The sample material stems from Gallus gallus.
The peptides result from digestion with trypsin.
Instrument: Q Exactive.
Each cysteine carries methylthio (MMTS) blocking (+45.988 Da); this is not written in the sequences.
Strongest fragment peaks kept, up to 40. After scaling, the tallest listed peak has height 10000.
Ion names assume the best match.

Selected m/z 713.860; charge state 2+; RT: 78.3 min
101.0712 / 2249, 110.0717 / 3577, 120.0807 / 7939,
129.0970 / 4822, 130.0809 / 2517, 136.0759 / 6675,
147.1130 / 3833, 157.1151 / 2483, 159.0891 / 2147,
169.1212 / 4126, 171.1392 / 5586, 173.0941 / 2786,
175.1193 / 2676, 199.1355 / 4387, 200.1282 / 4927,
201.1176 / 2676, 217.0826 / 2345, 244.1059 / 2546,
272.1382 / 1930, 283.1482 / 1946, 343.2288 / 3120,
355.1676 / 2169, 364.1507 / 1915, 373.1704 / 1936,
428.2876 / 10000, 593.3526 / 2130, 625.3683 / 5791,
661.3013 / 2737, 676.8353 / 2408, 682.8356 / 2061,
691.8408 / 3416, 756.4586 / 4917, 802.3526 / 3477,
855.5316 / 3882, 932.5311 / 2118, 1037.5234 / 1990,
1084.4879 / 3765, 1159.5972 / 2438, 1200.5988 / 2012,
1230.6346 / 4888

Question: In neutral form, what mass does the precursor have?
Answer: Neutral mass: 1425.705 Da; formula: (m/z − 1.00728) × 2.

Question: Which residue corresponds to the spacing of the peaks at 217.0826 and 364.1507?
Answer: They sit 147.0681 apart, and that matches phenylalanine (F) (residue mass 147.0684).

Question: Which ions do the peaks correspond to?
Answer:
- 147.1130: y1
- 625.3683: y6
- 932.5311: y9
- 217.0826: b2
- 364.1507: b3
- 802.3526: b7
- 1084.4879: b10
- 110.0717: imm. H
- 120.0807: imm. F

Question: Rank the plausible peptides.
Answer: TDFMGHLPANPVK
Conf.: secure